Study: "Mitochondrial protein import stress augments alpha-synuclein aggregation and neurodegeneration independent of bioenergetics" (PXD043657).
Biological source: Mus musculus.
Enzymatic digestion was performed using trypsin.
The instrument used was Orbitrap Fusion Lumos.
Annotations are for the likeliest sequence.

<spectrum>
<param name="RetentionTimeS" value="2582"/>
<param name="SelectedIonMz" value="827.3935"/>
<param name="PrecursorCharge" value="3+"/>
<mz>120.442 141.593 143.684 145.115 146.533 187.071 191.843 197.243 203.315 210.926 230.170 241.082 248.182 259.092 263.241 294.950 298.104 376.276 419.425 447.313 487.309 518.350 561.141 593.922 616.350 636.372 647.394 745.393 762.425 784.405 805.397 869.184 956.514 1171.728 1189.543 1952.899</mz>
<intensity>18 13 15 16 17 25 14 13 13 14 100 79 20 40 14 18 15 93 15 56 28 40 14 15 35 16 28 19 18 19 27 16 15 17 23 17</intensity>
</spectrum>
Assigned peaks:
mz,ion
376.276,y1 +K(tmt)
447.313,y2 +A
518.350,y3 +A
647.394,y4 +E
487.309,b2 +EK(tmt)
616.350,b3 +E
745.393,b4 +E
1189.543,b8
784.405,b5-H2O
230.170,tag ion
Likeliest peptide: EK(tmt)EEGEEEEGAEEEEAAK(tmt) (high, 90%)
Modified residues: a TMT 6/10/11-plex tag on K2 and a TMT 6/10/11-plex tag on K18 | Theoretical neutral mass: 2479.1491 Da | Precursor mass error: +3.8 ppm | Explained intensity: 46% | Source protein: Neurofilament light polypeptide (Nefl, P08551) | Position in protein: 483-500 | Organism: Mus musculus | Order taken from the database: E1-K2, G5-E8, E9-E14